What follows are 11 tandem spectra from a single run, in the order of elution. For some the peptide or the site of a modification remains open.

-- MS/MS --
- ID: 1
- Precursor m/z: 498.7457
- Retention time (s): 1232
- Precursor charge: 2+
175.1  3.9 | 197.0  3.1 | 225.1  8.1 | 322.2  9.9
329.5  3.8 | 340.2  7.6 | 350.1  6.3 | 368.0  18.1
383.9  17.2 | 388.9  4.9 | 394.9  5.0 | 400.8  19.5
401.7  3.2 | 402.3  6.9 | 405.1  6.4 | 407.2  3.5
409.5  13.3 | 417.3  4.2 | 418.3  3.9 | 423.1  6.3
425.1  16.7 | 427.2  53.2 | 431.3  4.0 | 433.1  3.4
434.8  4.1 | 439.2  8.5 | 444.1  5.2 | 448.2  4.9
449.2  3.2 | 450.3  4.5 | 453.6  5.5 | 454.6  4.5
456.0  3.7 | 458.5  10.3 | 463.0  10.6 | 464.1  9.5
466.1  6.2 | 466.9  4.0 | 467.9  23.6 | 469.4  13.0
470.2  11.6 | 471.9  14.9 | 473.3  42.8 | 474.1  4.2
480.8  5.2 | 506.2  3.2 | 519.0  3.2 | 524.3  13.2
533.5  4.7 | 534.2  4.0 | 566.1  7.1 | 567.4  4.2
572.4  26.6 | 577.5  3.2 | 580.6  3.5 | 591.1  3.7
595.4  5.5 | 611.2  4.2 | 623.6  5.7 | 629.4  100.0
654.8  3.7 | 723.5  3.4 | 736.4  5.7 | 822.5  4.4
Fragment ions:
| m/z | ion |
|---|---|
| 175.1 | y1+ +R |
| 402.3 | y3+ +QV |
| 473.3 | y4+ +A |
| 572.4 | y5+ +V |
| 629.4 | y6+ +G |
| 383.9 | y7++ +H |
| 427.2 | y8++ +S |
| 368.0 | b3+ +[Formyl]-DSH |
| 425.1 | b4+ +G |
| 524.3 | b5+ +V |
| 595.4 | b6+ +A |
| 723.5 | b7+ +Q |
| 822.5 | b8+ +V |
| 350.1 | b3-H2O+ |
| 407.2 | b4-H2O+ |
| 506.2 | b5-H2O+ |
| 340.2 | a3+ |
Best match: [Formyl]-DSHGVAQVR (0.85); something else (0.15)
Calculated mass: 995.4785 Da | Matched intensity: 52% | Neutral mass: 995.477 Da

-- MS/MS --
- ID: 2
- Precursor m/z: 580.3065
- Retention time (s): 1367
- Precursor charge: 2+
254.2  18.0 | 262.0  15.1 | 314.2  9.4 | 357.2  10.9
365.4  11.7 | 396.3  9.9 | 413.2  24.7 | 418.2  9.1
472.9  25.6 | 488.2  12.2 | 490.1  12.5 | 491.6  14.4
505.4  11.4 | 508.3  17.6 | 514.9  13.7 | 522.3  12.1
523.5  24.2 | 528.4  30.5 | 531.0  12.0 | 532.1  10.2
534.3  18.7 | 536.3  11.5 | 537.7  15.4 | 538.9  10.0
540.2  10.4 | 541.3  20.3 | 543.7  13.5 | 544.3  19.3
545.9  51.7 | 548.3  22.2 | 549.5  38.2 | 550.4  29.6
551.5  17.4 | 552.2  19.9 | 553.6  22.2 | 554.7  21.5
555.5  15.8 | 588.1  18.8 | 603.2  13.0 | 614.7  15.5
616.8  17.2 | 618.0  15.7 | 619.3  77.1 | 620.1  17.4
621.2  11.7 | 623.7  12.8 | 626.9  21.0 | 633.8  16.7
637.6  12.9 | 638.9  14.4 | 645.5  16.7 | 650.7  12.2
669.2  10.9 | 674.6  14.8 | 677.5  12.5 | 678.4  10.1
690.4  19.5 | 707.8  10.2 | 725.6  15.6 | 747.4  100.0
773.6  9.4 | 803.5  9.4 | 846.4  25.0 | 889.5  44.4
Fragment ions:
| m/z | ion |
|---|---|
| 418.2 | y3+ +K[Formyl]SR |
| 619.3 | y6+ +GGS |
| 690.4 | y7+ +A |
| 747.4 | y8+ +G |
| 846.4 | y9+ +V |
| 314.2 | b3+ +IAE |
| 413.2 | b4+ +V |
| 541.3 | b6+ +GA |
| 544.3 | y5-H2O+ |
| 620.1 | y6+ iso1 |
Best match: IAEVGAGGSK[Formyl]SR (0.50); IAEVGAGGSKS[Formyl]R (0.30); IAEVGAGGS[Formyl]KSR (0.05)
Neutral mass: 1158.598 Da

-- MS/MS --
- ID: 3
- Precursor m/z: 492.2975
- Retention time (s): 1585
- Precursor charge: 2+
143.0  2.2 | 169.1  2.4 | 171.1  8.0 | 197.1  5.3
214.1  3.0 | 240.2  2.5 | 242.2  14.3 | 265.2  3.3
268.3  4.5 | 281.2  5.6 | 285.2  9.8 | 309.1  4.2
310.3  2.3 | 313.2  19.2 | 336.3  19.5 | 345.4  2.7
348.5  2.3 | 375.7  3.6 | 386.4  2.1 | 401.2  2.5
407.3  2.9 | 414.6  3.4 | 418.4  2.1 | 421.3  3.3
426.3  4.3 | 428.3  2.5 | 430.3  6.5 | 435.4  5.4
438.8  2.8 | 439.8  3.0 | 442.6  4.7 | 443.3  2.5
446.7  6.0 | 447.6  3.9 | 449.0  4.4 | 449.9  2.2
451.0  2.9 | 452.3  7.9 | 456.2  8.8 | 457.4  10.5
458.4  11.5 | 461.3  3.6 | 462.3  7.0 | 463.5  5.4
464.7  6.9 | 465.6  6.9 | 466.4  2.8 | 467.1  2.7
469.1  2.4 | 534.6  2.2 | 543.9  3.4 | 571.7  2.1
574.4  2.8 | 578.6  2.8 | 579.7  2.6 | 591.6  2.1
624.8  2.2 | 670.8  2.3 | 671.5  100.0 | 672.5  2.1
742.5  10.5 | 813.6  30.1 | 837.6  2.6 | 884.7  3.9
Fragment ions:
| m/z | ion |
|---|---|
| 574.4 | y5+ |
| 671.5 | y6+ +P |
| 336.3 | y6++ |
| 742.5 | y7+ +A |
| 813.6 | y8+ +A |
| 884.7 | y9+ +A |
| 171.1 | b2+ +VA |
| 242.2 | b3+ +A |
| 313.2 | b4+ +A |
| 837.6 | b9+ |
| 285.2 | a4+ or y2-H2O+ |
| 672.5 | y6+ iso1 |
Best match: VAAAPGTLK[Formyl]K (0.45); VAAAPGT[Formyl]LKK (0.40); something else (0.15)
Neutral mass: 982.580 Da

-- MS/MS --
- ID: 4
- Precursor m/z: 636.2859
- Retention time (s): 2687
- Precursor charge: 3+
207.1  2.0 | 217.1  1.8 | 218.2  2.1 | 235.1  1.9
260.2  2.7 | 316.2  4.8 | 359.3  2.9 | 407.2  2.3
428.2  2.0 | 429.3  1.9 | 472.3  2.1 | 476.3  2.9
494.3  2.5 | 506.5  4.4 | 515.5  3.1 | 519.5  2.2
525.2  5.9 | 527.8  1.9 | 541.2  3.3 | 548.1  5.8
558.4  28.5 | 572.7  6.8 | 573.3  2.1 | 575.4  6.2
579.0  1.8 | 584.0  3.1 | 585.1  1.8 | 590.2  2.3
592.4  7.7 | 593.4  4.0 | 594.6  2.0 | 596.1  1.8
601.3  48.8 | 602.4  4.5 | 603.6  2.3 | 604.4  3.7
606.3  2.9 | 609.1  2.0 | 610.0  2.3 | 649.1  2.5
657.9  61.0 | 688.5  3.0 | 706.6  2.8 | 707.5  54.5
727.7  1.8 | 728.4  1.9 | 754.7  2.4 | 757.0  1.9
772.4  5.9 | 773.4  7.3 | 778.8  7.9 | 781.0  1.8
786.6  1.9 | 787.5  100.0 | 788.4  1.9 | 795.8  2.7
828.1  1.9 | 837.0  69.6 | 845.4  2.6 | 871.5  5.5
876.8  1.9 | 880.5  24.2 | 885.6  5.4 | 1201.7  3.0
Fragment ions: no assignments
Best match: no reliable match
Neutral mass: 1905.836 Da

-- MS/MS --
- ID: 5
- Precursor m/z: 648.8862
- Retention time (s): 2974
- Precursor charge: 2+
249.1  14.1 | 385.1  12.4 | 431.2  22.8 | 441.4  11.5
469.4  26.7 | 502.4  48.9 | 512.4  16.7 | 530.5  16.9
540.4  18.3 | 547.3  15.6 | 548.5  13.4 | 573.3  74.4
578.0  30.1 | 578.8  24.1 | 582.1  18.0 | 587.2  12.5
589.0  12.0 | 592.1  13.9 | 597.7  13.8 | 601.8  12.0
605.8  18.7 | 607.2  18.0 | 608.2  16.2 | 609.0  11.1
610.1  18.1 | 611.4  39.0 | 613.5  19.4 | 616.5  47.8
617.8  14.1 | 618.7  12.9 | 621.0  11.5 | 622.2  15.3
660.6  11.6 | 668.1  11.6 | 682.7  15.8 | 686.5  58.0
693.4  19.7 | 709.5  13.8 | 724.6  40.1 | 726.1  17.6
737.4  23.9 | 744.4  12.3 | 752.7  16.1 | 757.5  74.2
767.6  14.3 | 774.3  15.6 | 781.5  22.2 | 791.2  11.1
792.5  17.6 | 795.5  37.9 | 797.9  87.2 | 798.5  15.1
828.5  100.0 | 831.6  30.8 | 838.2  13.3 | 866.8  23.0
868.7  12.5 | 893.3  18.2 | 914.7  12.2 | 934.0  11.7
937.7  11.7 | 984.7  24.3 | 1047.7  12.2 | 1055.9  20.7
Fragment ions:
| m/z | ion |
|---|---|
| 431.2 | y5+ |
| 502.4 | y6+ +A |
| 573.3 | y7+ +A |
| 686.5 | y8+ +I |
| 757.5 | y9+ +A |
| 828.5 | y10+ +A |
| 984.7 | y11+ +K[Formyl] |
| 578.0 | y13++ +VA |
| 613.5 | y14++ +A |
| 469.4 | b5+ |
| 540.4 | b6+ +A |
| 611.4 | b7+ +A |
| 724.6 | b8+ +I |
| 795.5 | b9+ +A |
| 937.7 | b11+ +AA |
| 441.4 | a5+ |
| 512.4 | a6+ |
Best match: AAVAK[Formyl]AAIAAAAAAK (0.90)
Calculated mass: 1295.7561 Da | Matched intensity: 44% | Neutral mass: 1295.758 Da

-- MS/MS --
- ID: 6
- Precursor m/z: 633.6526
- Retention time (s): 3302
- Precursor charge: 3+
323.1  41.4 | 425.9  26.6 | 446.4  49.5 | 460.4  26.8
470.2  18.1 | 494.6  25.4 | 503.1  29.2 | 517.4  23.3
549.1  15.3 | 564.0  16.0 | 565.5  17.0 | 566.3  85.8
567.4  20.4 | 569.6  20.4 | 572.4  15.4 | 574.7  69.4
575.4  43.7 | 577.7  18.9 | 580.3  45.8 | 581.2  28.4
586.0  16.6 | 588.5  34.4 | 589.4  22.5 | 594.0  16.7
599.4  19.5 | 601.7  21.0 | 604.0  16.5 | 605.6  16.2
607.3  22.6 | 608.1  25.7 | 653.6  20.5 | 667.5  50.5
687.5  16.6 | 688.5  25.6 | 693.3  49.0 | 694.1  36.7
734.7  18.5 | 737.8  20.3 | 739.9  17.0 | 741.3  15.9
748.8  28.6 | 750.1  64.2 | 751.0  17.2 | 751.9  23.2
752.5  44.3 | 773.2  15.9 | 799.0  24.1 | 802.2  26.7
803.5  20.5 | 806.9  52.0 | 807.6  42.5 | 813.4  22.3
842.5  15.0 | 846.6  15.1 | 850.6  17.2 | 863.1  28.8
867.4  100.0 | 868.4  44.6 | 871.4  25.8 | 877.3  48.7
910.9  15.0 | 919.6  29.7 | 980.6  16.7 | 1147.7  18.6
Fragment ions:
| m/z | ion |
|---|---|
| 566.3 | y4+ |
| 752.5 | y5+ +W |
| 867.4 | y6+ +N[Deamidated] |
| 980.6 | y7+ +L |
| 572.4 | y8++ +Y |
| 693.3 | y10++ +NK |
| 750.1 | y11++ +I |
| 806.9 | y12++ +N |
| 871.4 | y13++ +Q |
| 919.6 | b8+ |
| 460.4 | b8++ |
| 1147.7 | b10+ +LN[Deamidated] |
| 574.7 | b10++ |
| 667.5 | b11++ +W |
| 748.8 | b12++ +Y |
| 877.3 | b14++ +QQ |
| 565.5 | b10-H2O++ |
| 567.4 | y4+ iso1 |
| 868.4 | y6+ iso1 |
Best match: ASQNINKYLN[Deamidated]WYQQK (0.98)
Calculated mass: 1897.9323 Da | Matched intensity: 43% | Neutral mass: 1897.936 Da

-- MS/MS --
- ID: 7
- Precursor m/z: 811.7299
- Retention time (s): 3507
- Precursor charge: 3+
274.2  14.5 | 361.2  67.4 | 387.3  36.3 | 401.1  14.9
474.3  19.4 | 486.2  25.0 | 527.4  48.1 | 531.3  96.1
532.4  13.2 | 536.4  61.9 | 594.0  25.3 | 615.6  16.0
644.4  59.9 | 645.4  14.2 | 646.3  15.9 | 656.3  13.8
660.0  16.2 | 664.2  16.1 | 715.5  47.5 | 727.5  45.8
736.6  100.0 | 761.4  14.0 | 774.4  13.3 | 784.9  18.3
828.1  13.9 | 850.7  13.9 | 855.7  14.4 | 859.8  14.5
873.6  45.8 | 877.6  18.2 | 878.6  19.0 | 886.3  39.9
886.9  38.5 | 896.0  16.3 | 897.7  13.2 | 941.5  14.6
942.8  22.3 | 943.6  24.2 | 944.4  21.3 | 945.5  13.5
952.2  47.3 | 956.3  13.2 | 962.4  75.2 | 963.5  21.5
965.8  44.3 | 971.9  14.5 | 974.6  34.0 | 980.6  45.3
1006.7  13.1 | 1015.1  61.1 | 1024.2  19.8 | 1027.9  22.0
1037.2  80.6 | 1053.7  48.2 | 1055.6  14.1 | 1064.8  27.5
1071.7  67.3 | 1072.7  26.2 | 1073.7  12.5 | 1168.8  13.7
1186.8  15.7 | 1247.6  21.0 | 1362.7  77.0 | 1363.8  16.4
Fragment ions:
| m/z | ion |
|---|---|
| 274.2 | y2+ +VR |
| 361.2 | y3+ +S |
| 474.3 | y4+ +I |
| 531.3 | y5+ +G |
| 644.4 | y6+ +L |
| 715.5 | y7+ +A |
| 873.6 | y9+ +GT |
| 974.6 | y10+ +T |
| 1071.7 | y11+ +P |
| 536.4 | y11++ |
| 1186.8 | y12+ +D |
| 594.0 | y12++ |
| 736.6 | y15++ +PTS |
| 1024.2 | y20++ |
| 387.3 | b3+ +C[Propionamide]LV |
| 486.2 | b4+ +V |
| 646.3 | b5+ +C[Carbamidomethyl] |
| 761.4 | b6+ +D |
| 962.4 | b8+ +SN |
| 1247.6 | b11+ +PTS |
| 1362.7 | b12+ +D |
| 952.2 | b18++ |
| 980.6 | b19++ +G |
| 1037.2 | b20++ +I |
| 828.1 | y17-H2O++ |
| 1064.8 | y21-H2O++ |
| 615.6 | b11-H2O++ |
| 532.4 | y5+ iso1 |
| 645.4 | y6+ iso1 |
| 963.5 | b8+ iso1 |
| 1072.7 | y11+ iso1 |
| 1363.8 | b12+ iso1 |
Best match: C[Propionamide]LVVC[Carbamidomethyl]DSNPTSDPTGTALGISVR (0.70); something else (0.30)
Neutral mass: 2432.168 Da

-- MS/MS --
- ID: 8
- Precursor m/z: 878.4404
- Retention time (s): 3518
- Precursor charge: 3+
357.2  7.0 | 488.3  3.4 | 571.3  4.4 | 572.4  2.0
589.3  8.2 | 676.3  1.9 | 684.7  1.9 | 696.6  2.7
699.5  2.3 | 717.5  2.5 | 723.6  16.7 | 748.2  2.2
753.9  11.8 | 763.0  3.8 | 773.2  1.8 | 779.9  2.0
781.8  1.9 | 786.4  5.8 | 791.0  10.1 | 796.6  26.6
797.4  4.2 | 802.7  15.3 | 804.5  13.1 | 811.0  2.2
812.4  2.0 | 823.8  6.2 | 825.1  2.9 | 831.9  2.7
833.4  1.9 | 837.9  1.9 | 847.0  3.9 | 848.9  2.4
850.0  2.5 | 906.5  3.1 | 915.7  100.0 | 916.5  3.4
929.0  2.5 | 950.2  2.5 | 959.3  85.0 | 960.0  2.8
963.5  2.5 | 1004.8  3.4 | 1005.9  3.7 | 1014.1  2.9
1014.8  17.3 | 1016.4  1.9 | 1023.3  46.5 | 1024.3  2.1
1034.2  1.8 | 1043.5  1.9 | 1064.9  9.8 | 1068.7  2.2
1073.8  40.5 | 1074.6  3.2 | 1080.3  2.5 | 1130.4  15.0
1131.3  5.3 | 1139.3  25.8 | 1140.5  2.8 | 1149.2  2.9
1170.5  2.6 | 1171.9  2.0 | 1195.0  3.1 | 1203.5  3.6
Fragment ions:
| m/z | ion |
|---|---|
| 723.6 | y13++ |
| 779.9 | y14++ +L |
| 823.8 | y15++ +S |
| 915.7 | y17++ +PS |
| 959.3 | y18++ +S |
| 1023.3 | y19++ +Q |
| 1073.8 | y20++ +T |
| 1139.3 | y21++ +M |
| 802.7 | y22+++ +Q |
| 357.2 | b3+ +DIQ |
| 488.3 | b4+ +M |
| 589.3 | b5+ +T |
| 717.5 | b6+ +Q |
| 804.5 | b7+ +S |
| 1064.9 | y20-H2O++ |
| 753.9 | y21-H2O+++ |
| 796.6 | y22-H2O+++ |
| 571.3 | b5-H2O+ |
| 786.4 | b7-H2O+ |
| 1130.4 | y21-H2O++ or y21-NH3++ |
| 572.4 | b5-H2O+ iso1 |
Best match: DIQMTQSPSSLPASLGDRVTITC[Carbamidomethyl]R (0.90)
Calculated mass: 2632.2949 Da | Matched intensity: 77% | Neutral mass: 2632.299 Da

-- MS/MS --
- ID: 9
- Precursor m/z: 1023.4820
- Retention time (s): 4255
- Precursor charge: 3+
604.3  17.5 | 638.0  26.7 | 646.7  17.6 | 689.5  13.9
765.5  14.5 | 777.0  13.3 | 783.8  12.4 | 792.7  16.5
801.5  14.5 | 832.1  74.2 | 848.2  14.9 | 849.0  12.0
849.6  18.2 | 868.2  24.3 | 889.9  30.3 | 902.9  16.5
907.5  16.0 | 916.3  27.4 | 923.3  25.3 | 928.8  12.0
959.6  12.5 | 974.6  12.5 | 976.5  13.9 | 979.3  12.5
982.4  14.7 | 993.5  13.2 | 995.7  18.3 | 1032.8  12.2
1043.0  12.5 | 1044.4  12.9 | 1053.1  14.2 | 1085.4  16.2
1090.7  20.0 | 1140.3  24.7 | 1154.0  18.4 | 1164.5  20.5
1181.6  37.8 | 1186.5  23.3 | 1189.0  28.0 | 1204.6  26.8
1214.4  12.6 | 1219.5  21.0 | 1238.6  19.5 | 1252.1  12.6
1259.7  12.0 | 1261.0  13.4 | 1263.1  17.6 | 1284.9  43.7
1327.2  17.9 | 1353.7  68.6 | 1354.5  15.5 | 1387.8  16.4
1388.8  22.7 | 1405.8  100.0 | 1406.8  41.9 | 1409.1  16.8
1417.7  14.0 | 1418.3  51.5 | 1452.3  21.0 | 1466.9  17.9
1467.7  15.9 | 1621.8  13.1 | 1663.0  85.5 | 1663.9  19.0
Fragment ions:
| m/z | ion |
|---|---|
| 907.5 | y7+ |
| 1238.6 | y10+ +SDE |
| 1353.7 | y11+ +D |
| 1466.9 | y12+ +L |
| 783.8 | y13++ +V |
| 1663.0 | y14+ +P |
| 832.1 | y14++ |
| 916.3 | b16++ |
| 959.6 | b17++ +S |
| 1418.3 | b24++ |
| 1388.8 | b12-H2O+ |
| 849.6 | b15-H2O++ |
| 1354.5 | y11+ iso1 |
| 1467.7 | y12+ iso1 |
| 1663.9 | y14+ iso1 |
Best match: N[Deamidated]GELEQDYKNTLPVLDSDESYFLYSK (0.60); NGELEQDYKNTLPVLDSDESYFLYSK via the M+1 peak (0.20); something else (0.20)
Neutral mass: 3067.424 Da

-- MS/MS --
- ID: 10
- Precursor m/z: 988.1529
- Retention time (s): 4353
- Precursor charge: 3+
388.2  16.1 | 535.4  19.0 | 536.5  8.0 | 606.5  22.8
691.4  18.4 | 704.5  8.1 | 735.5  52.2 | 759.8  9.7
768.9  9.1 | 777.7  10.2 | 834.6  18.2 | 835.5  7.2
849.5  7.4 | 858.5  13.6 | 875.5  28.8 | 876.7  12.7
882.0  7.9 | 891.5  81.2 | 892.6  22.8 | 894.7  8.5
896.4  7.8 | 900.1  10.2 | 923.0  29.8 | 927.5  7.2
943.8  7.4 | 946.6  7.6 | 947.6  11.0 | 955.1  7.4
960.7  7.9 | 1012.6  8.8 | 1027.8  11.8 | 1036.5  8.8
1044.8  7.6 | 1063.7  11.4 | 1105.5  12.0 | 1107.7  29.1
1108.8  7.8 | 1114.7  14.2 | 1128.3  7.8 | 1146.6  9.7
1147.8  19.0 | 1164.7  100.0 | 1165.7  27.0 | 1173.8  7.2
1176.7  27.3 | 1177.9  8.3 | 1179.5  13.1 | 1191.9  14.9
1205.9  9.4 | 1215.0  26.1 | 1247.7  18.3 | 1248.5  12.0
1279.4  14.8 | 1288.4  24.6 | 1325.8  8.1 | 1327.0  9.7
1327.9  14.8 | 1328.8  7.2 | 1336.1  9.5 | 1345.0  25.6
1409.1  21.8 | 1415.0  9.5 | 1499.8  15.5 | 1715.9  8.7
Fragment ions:
| m/z | ion |
|---|---|
| 388.2 | y3+ +IQK |
| 535.4 | y4+ +F |
| 606.5 | y5+ +A |
| 735.5 | y6+ +E |
| 834.6 | y7+ +V |
| 891.5 | y8+ +G |
| 1107.7 | y10+ +ES |
| 1164.7 | y11+ +G |
| 1327.9 | y12+ +Y |
| 1499.8 | y14+ +GS[Formyl] |
| 1715.9 | y16+ +SE |
| 1044.8 | y20++ |
| 1325.8 | y24++ |
| 875.5 | b7+ |
| 1063.7 | b9+ +ST |
| 1176.7 | b10+ +L |
| 1247.7 | b11+ +A |
| 900.1 | b16++ |
| 1036.5 | b19++ +GES |
| 1114.7 | b21++ +GV |
| 1179.5 | b22++ +E |
| 1215.0 | b23++ +A |
| 1288.4 | b24++ +F |
| 1345.0 | b25++ +I |
| 1409.1 | b26++ +Q |
| 960.7 | y9-H2O+ |
| 1146.6 | y11-H2O+ |
| 849.5 | y16-H2O++ |
| 1027.8 | b19-H2O++ |
| 858.5 | y16++ or b7-NH3+ |
| 536.5 | y4+ iso1 |
| 835.5 | y7+ iso1 |
| 892.6 | y8+ iso1 |
| 1108.8 | y10+ iso1 |
| 1165.7 | y11+ iso1 |
| 1177.9 | b10+ iso1 |
| 1248.5 | b11+ iso1 |
| 1328.8 | y12+ iso1 |
Best match: ALKWNYVSTLASEGS[Formyl]YGESGVEAFIQK (0.55); ALKWNYVSTLAS[Formyl]EGSYGESGVEAFIQK (0.30); something else (0.15)
Neutral mass: 2961.437 Da

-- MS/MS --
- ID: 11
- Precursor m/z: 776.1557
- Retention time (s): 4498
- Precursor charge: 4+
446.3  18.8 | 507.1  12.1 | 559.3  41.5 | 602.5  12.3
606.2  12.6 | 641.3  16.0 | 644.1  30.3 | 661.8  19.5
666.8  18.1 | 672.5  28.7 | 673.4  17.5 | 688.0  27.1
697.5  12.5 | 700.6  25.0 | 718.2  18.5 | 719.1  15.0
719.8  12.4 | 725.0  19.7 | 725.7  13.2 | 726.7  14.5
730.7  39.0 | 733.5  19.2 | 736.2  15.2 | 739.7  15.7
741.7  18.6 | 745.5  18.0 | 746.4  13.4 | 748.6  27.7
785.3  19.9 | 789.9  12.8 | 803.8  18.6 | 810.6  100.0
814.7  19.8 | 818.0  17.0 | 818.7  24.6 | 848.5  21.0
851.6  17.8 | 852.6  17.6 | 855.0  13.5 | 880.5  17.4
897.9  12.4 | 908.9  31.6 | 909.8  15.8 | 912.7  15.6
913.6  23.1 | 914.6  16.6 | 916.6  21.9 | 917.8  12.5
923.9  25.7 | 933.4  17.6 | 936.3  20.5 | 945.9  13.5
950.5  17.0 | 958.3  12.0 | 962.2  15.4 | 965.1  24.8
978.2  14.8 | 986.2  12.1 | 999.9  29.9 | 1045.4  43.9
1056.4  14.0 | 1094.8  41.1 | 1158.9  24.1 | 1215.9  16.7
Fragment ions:
| m/z | ion |
|---|---|
| 446.3 | y4+ |
| 559.3 | y5+ +L |
| 672.5 | y6+ +L |
| 913.6 | y8+ +QL |
| 736.2 | y13++ |
| 851.6 | b15++ |
| 908.9 | b16++ +N |
| 965.1 | b17++ +L |
| 1045.4 | b18++ +C[Carbamidomethyl] |
| 1094.8 | b19++ +V |
| 1158.9 | b20++ +Q |
| 810.6 | b21+++ +L |
| 914.6 | y8+ iso1 |
Best match: VPGLYYFVHHTSQTANLC[Carbamidomethyl]VQLLLNNAK via the M+1 peak (0.80); VPGLYYFVHHTSQTAN[Deamidated]LC[Carbamidomethyl]VQLLLNNAK (0.05); something else (0.15)
From protein: Complement C1q subcomponent subunit C (C1qc, P31722) | Species: Rattus norvegicus | Neutral mass: 3100.594 Da (M+1 peak)

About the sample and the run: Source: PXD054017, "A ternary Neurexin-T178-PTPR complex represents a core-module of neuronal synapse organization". The study's record names Mus musculus and Rattus norvegicus. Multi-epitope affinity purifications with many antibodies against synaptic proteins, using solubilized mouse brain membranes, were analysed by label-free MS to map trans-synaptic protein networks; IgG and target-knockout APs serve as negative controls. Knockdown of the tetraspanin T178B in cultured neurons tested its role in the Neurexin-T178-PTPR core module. Sample details: material: brain membrane fraction; treatment: affinity purification with anti-GRM4; method: Orbitrap Elite, CID top10. Enzyme used for proteolysis: trypsin. Fragmented by CID. Fragment tolerance: 0.5 m/z.